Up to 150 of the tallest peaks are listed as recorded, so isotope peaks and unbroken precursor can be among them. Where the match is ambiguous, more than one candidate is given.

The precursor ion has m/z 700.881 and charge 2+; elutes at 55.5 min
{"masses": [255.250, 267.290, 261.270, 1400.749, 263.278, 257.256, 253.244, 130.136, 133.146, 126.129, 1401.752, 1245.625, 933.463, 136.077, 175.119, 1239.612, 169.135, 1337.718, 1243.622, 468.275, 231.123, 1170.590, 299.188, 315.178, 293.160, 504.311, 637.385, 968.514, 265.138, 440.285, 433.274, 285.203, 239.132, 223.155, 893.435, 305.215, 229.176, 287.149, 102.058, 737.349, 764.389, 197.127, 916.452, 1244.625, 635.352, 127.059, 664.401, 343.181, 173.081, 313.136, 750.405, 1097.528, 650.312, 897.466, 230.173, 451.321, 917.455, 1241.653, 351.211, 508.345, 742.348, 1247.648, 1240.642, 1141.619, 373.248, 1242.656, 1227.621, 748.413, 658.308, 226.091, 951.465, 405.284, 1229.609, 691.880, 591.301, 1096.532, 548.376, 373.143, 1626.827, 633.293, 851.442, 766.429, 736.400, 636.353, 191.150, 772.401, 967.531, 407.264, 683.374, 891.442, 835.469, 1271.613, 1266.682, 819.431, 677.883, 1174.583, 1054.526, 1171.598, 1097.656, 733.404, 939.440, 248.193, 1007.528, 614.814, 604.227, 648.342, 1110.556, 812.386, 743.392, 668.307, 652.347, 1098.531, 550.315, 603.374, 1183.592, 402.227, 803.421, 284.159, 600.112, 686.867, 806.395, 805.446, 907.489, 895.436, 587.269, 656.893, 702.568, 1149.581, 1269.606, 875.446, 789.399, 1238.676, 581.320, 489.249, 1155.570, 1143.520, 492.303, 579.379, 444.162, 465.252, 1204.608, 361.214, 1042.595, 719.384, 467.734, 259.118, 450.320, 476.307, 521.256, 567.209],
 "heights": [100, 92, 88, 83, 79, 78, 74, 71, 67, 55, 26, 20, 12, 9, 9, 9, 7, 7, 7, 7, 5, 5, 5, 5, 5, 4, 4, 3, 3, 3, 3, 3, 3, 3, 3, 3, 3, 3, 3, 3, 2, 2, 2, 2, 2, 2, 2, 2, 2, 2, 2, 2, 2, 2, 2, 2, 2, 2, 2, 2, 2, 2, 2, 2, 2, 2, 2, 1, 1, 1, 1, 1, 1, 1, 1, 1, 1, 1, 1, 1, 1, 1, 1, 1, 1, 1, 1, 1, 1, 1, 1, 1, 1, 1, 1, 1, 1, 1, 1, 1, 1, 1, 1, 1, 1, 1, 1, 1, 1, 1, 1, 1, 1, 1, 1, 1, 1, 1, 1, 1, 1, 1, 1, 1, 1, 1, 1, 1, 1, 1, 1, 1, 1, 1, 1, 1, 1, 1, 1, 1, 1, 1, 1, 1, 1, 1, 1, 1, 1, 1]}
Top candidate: (+304.21)-QAMEEGK(+304.21) (prob. 0.90)
Elemental formula: C47[13C]14H103N11[15N]4O19S
Share of listed intensity explained: 21%
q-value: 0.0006
Precursor neutral mass: 1399.747 Da
Peak assignments:
451.321	y1+ +K(+304.21)
508.345	y2+ +G
637.385	y3+ +E
766.429	y4+ +E
897.466	y5+ +M
968.514	y6+ +A
433.274	b1+ +(+304.21)-Q
504.311	b2+ +A
635.352	b3+ +M
764.389	b4+ +E
893.435	b5+ +E
748.413	y4-H2O+
736.400	a4+
691.880	precursor-H2O++
305.215	whole tag
126.129	reporter
130.136	reporter
133.146	reporter
636.353	b3+ isotope

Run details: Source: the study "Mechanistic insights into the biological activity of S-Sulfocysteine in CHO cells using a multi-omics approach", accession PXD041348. The sample comes from Cricetulus griseus. Recorded for this sample: run type: fraction series; strain: CHO-K1 GS; material: cells; extract: tryptic peptides, high pH reversed-phase fraction; fraction: fraction 2. Digestion of the proteins employed trypsin. The peptides were measured on timsTOF Pro.